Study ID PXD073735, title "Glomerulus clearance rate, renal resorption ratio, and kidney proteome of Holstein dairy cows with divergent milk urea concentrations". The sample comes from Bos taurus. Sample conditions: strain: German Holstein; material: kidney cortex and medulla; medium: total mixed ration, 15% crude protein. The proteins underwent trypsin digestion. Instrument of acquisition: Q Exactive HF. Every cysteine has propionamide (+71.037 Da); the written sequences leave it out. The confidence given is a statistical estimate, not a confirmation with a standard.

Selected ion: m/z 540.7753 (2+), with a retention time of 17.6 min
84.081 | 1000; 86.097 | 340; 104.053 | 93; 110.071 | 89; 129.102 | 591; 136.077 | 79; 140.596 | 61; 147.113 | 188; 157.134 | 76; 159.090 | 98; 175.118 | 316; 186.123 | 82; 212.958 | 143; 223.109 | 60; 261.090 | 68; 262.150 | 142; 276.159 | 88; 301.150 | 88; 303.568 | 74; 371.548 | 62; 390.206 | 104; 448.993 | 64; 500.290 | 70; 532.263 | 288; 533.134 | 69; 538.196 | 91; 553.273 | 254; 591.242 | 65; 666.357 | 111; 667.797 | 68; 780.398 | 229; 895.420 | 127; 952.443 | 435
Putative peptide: KGDNIYNTR, 99%
Molecular formula: C45H73N15O16
Monoisotopic mass: 1079.5360 Da
Matched intensity: 60%
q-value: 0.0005
Source protein: Elongation factor G, mitochondrial (GFM1, A0AAA9TGR1)
Position in protein: 388-396
Organism: Bos taurus
Annotation: 175.118 -> y1 +R | 390.206 -> y3 +NT | 553.273 -> y4 +Y | 666.357 -> y5 +I | 780.398 -> y6 +N | 895.420 -> y7 +D | 952.443 -> y8 +G | 186.123 -> b2 +KG | 301.150 -> b3 +D | 532.263 -> prec-NH3++ | 84.081 -> immonium K-NH3 | 86.097 -> immonium L/I | 136.077 -> immonium Y